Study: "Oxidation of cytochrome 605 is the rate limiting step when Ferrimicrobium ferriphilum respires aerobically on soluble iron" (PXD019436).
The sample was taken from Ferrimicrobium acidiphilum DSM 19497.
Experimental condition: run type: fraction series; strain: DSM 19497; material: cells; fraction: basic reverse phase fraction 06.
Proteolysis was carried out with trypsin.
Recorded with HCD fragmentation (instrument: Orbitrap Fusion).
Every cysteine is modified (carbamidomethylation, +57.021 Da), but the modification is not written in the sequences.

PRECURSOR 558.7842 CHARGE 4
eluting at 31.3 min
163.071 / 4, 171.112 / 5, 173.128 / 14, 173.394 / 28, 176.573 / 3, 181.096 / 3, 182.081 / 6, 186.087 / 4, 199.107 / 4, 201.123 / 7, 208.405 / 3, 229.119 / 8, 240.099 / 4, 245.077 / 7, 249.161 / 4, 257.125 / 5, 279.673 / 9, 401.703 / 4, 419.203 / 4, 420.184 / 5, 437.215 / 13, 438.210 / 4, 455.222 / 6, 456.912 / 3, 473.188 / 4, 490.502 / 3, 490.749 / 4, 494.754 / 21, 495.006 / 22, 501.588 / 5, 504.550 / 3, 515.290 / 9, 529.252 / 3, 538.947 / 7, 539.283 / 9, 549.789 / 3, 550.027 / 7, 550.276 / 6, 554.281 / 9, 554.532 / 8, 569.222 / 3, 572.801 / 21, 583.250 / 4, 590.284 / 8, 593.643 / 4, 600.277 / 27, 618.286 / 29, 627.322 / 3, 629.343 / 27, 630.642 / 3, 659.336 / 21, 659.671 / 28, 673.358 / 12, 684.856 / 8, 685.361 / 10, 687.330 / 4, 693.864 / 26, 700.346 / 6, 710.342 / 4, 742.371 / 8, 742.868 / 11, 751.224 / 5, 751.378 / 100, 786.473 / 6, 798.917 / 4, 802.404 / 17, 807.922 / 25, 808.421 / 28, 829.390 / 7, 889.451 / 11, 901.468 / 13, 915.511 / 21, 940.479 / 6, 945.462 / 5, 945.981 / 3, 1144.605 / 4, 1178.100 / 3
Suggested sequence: QGAPTYLDELDKVEDTGRPK
Probability correct: 0.99
Modifications: none | Molecular formula: C96H154N26O35 | Mass error: +0.3 ppm | Bond coverage: 13 of 19 | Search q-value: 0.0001 | Source protein: DNA translocase SpoIIIE (spoIIIE, A0A0D8FYH9) | Protein's organism: Ferrimicrobium acidiphilum | Residues whose order the peaks leave open: Q1-G2, P4-T5, T16-K20
Ions assigned: {"internal PT-CO": 171.112, "internal PT-H2O": 181.096, "b2": 186.087, "internal PT": 199.107, "internal LD-CO": 201.123, "internal LD": 229.119, "b3-NH3": 240.099, "internal DE": 245.077, "b3": 257.125, "y5++": 279.673, "y7++": 401.703, "b5-H2O": 437.215, "b5": 455.222, "internal DELD": 473.188, "y17++++": 494.754, "y17++++ M+1": 495.006, "y9++": 515.290, "y14+++": 538.947, "y14+++ M+1": 539.283, "p-H2O++++": 554.281, "p-NH3++++": 554.532, "y10++": 572.801, "internal PTYLD": 590.284, "b6-H2O": 600.277, "b6": 618.286, "y11++": 629.343, "y17+++": 659.336, "y17+++ M+1": 659.671, "y6": 673.358, "y12-H2O++": 684.856, "y12-H2O++ M+1": 685.361, "y12++": 693.864, "y13-H2O++": 742.371, "y13-NH3++": 742.868, "y13++": 751.378, "y14-H2O++": 798.917, "y7": 802.404, "y14++": 807.922, "y14++ M+1": 808.421, "b15-NH3++": 829.390, "y15++": 889.451, "y8": 901.468, "y10": 1144.605}